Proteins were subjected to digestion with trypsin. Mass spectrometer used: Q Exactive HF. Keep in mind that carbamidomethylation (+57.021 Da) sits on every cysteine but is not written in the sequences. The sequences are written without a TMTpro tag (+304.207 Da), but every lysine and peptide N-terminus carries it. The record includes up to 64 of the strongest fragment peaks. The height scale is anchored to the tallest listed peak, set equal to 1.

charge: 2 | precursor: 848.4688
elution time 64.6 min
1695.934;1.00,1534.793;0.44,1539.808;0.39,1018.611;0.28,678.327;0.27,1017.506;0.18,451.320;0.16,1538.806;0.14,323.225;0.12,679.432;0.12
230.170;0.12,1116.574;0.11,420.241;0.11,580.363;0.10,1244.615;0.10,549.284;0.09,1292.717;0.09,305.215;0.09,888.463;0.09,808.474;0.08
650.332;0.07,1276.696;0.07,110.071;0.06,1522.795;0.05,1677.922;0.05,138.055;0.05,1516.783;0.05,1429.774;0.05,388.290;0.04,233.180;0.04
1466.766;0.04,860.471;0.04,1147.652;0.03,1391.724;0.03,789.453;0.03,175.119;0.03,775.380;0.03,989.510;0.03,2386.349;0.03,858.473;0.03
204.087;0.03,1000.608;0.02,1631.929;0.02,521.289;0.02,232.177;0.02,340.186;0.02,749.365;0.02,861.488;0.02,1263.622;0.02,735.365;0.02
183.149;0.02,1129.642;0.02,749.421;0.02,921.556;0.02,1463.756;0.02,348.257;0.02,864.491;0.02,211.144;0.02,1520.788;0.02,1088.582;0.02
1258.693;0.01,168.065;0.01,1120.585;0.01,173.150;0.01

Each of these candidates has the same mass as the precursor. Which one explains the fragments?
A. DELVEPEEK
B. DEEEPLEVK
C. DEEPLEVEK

Chosen: C (DEEPLEVEK). Matched b and y ions by option: 7 for A, 9 for B and 15 for C.

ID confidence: 99%
Ion assignments:
cleaved tag: 305.22
internal EPL: 340.19
b1: 420.24
y1: 451.32
a2: 521.29
b2: 549.28
y2: 580.36
a3: 650.33
b3: 678.33
y3: 679.43
b4: 775.38
y4: 808.47
a5: 860.47
b5: 888.46
y5: 921.56
a6: 989.51
y6-H2O: 1000.61
b6: 1017.51
y6: 1018.61
a7: 1088.58
b7: 1116.57
y7-H2O: 1129.64
y7: 1147.65
y8-H2O: 1258.69
y8: 1276.70
parent: 1695.93